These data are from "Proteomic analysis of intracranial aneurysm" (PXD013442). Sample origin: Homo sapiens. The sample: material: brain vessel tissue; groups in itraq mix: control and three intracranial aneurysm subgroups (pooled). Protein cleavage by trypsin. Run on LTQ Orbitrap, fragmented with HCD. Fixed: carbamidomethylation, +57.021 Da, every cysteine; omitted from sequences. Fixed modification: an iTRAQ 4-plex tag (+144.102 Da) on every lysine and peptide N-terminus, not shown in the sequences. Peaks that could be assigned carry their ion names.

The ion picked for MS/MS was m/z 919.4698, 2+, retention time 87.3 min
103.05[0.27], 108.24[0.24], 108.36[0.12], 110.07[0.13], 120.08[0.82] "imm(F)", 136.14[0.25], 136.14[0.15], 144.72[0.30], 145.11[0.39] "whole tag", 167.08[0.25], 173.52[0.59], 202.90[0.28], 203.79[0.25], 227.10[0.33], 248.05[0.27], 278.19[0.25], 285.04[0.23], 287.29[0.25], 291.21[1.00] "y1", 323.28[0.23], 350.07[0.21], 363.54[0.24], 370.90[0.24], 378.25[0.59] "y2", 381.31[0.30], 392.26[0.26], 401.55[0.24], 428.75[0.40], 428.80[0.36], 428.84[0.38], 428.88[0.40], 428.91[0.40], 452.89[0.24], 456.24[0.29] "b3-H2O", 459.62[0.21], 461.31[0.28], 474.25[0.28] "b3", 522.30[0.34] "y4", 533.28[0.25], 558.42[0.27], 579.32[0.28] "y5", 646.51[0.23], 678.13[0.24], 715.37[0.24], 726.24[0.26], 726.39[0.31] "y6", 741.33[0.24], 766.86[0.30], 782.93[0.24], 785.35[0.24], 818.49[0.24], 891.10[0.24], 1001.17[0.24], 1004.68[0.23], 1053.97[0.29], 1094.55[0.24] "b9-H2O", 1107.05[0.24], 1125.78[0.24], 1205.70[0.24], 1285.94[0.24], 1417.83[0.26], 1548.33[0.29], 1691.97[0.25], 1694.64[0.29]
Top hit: NSQSFFSGLFGGSSK (prob. 0.90)
Modified residues: only the fixed ones; Molecular formula: C77[13C]6H124N20[15N]2O25; Monoisotopic mass: 1836.9250 Da; Precursor mass error: +0.0 ppm; Explained intensity: 24%; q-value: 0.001; Protein: Alpha-soluble NSF attachment protein (NAPA, P54920); Order not shown by the fragments: N1-Q3, S4-L9, G12-S13